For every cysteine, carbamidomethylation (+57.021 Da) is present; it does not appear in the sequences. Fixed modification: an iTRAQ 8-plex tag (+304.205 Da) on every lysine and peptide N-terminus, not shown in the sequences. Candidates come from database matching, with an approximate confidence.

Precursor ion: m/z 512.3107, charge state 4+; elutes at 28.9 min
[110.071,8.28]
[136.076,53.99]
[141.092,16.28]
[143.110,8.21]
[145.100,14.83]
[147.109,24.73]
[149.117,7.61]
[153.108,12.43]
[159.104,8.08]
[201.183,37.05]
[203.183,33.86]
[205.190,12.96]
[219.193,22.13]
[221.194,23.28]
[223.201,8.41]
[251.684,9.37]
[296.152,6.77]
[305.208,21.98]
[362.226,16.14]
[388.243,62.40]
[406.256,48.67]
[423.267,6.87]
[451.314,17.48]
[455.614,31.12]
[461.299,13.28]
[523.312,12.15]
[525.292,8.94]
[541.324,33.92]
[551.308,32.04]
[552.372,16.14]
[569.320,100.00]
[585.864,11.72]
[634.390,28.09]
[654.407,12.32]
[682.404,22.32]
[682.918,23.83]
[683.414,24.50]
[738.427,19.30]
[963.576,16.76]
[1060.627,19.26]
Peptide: TYIPPKGETK
Match confidence: 0.99
Mods: only the fixed ones
Formula: C73[13C]21H156N21[15N]3O25
Theoretical neutral mass: 2045.2289 Da
Mass error: -7.4 ppm
Explained intensity: 54%
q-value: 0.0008
Protein match: High mobility group protein B1 (HMGB1, A0A452F540)
Protein's organism: Capra hircus
Peak assignments:
imm. Y	136.076
tag ion	305.208
b1	406.256
y6+++	423.267
y1	451.314
y7+++	455.614
a2	541.324
b2-H2O	551.308
b2	569.320
y5++	585.864
y6++	634.390
a3	654.407
b3	682.404
y7++	682.918
b7++	683.414
y4	738.427

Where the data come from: Sample species: Capra hircus. The sample: strain: Anhui white goat; material: ovary; itraq mix: prepubertal and pubertal ovaries. Cleaved with trypsin. Data were collected on Q Exactive HF.